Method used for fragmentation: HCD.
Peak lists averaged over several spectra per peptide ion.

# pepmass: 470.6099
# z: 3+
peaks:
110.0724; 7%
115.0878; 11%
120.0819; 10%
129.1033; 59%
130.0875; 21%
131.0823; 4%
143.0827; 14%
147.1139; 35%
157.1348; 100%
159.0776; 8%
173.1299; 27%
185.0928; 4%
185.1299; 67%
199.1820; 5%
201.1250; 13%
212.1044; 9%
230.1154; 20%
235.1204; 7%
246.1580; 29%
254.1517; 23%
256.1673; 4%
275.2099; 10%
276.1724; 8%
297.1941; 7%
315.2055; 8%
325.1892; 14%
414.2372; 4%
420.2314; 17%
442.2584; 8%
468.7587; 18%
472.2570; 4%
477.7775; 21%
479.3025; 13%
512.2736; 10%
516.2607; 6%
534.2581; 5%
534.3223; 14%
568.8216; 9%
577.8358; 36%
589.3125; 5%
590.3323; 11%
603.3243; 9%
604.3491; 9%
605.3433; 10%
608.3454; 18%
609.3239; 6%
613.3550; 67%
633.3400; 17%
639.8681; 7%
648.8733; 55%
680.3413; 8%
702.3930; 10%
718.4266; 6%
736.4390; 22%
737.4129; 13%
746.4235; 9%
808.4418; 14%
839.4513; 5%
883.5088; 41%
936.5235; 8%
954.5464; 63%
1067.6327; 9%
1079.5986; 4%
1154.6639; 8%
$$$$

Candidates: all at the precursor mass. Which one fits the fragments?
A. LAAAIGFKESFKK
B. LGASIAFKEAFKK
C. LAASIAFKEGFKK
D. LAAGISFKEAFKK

Choice C, LAASIAFKEGFKK. Matched fragment ions of the b and y series: 8 for A, 4 for B, 17 for C and 8 for D.

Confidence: 0.99
Labelled peaks:
| m/z | ion |
|---|---|
| 115.0878 | AA-CO internal |
| 120.0819 | Imm-F |
| 129.1033 | y1-H2O |
| 130.0875 | y1-NH3 |
| 131.0823 | AS-CO internal |
| 143.0827 | AA internal |
| 147.1139 | y1 |
| 157.1348 | a2 |
| 159.0776 | AS internal |
| 173.1299 | SI-CO internal |
| 185.1299 | b2 |
| 201.1250 | SI internal |
| 212.1044 | AAS-H2O internal |
| 230.1154 | AAS internal |
| 256.1673 | b3 |
| 275.2099 | y2 |
| 276.1724 | FK internal |
| 325.1892 | b4-H2O |
| 442.2584 | y7++ |
| 477.7775 | y8++ |
| 479.3025 | y4 |
| 534.3223 | y9++ |
| 577.8358 | y10++ |
| 590.3323 | y5-H2O |
| 604.3491 | y11-H2O++ |
| 608.3454 | y5 |
| 613.3550 | y11++ |
| 639.8681 | y12-H2O++ |
| 648.8733 | y12++ |
| 718.4266 | y6-H2O |
| 736.4390 | y6 |
| 883.5088 | y7 |
| 954.5464 | y8 |
| 1067.6327 | y9 |
| 1154.6639 | y10 |